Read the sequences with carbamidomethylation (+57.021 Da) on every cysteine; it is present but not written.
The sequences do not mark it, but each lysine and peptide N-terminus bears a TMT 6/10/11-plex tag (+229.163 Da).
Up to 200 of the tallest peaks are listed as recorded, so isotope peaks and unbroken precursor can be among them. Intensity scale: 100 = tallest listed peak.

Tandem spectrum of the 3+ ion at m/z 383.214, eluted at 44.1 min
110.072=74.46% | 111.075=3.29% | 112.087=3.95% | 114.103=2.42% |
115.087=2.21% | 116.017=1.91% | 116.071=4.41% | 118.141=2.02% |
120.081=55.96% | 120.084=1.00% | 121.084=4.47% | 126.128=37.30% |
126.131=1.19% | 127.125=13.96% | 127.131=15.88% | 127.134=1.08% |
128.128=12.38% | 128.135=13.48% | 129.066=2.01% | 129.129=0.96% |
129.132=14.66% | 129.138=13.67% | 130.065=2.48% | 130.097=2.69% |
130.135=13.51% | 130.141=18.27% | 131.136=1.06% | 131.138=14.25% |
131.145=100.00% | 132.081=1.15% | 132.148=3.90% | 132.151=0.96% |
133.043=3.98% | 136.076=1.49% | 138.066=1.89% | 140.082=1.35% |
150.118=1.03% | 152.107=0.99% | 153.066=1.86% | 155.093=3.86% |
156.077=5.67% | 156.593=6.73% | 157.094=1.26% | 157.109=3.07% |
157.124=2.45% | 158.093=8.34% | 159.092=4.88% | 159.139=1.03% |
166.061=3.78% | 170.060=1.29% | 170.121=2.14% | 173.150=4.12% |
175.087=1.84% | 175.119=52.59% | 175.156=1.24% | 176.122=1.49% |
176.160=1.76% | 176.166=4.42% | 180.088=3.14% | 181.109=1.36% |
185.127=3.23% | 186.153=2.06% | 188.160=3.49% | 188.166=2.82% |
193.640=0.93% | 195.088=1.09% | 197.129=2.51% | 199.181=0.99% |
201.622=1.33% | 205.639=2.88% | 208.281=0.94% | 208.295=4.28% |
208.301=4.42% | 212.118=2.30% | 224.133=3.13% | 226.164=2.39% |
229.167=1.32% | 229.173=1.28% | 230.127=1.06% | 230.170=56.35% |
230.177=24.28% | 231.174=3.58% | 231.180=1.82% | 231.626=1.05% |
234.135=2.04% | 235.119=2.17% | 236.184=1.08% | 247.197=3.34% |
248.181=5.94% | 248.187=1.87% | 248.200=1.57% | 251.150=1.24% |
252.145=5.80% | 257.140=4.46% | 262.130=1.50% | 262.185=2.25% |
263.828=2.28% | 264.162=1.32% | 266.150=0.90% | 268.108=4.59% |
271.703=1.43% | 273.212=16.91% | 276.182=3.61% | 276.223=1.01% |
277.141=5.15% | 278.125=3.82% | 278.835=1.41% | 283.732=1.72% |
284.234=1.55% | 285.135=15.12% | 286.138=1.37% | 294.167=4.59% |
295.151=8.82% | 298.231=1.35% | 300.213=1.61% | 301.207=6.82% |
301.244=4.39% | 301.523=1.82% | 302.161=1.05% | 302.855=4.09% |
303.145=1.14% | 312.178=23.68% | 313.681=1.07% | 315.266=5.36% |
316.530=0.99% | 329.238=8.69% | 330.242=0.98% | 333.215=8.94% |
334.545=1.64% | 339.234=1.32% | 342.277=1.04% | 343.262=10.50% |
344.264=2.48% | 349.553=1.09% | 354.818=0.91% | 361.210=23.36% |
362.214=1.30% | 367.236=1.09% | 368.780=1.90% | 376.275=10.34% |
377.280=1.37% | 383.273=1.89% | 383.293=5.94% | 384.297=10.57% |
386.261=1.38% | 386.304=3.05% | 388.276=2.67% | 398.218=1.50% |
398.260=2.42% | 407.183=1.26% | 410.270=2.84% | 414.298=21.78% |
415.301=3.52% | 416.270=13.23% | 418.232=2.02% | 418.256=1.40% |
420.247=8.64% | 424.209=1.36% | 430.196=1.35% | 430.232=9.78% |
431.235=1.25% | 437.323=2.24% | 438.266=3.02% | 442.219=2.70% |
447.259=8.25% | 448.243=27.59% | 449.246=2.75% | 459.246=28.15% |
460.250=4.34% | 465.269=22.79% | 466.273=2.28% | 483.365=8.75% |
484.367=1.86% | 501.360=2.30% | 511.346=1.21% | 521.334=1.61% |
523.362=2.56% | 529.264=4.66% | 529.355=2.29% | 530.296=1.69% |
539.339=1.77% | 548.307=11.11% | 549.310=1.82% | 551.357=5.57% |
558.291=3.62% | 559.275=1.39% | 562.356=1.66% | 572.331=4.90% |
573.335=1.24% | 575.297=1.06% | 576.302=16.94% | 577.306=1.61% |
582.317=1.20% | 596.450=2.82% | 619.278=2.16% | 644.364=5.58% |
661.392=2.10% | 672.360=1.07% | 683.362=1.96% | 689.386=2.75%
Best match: MSQLFHR
Estimated confidence: 0.98
Molecular formula: C48[13C]4H83N14[15N]O12S
Calculated mass: 1146.6171 Da
Intensity explained: 63%
Backbone bonds with an ion: 6 of 6
Species: Homo sapiens
Order not shown by the fragments: none
Assigned peaks:
ion	m/z
reporter ion	131.145
imm. H	110.072
tag ion	230.170
imm. F	120.081
y1	175.119
reporter ion	126.128
y3	459.246
b2	448.243
y2	312.178
b1	361.210
reporter ion	130.141
b3	576.302
reporter ion	127.131
FH internal	285.135
reporter ion	129.132
reporter ion	131.138
reporter ion	127.125
reporter ion	129.138
reporter ion	130.135
reporter ion	128.135
reporter ion	128.128
a3	548.307
b2-18	430.232
a1	333.215
y2-17	295.151
a2	420.247
y1-17	158.093
y2^2	156.593
y4	572.331
y2-18	294.167
imm. F isotope	121.084
FH-28 internal	257.140
y3 isotope	460.250
imm. R-17	112.087
reporter ion isotope	132.148
b3-18	558.291
tag ion isotope	231.174
imm. H isotope	111.075
y1-18	157.109
b4	689.386
b2 isotope	449.246
y3-17	442.219
a4	661.392
y5^3	234.135
y5-17	683.362
a3 isotope	549.310
b3 isotope	577.306
LFH internal	398.218
y1 isotope	176.122
b3-17	559.275
FH internal isotope	286.138
b1 isotope	362.214
y2^2 isotope	157.094
b2-18 isotope	431.235
y4 isotope	573.335
reporter ion	126.131
reporter ion	127.134
b4-17	672.360
y3^2	230.127
reporter ion	131.136
reporter ion	129.129

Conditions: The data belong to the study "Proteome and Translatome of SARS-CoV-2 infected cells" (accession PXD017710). In terms of species, the sample is from Homo sapiens. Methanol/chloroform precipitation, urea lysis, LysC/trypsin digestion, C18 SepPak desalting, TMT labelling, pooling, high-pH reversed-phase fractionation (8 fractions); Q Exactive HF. Sample conditions: run type: fraction series; material: cells; fraction: 8. Enzyme used for proteolysis: trypsin. Spectra from Q Exactive HF, fragmentation method HCD.